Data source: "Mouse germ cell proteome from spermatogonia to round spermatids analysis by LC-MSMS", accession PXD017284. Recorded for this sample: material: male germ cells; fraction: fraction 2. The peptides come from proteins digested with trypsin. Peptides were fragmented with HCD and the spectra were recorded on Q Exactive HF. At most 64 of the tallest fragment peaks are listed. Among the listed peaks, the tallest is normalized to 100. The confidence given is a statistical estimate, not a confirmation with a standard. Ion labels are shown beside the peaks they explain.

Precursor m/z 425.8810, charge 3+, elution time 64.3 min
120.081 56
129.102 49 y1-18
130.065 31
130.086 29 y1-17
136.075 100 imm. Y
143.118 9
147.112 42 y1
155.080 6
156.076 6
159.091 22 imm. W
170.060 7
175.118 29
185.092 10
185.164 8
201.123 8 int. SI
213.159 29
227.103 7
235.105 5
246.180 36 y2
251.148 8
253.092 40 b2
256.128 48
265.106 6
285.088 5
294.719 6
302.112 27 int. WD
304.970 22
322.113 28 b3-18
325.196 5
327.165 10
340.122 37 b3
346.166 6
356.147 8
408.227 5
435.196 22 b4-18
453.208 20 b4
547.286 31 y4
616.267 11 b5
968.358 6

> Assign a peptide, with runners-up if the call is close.
* DHSIYIWDVK [99%]

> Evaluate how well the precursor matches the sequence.
Theory gives m/z 425.8838; the error is then -6.5 ppm.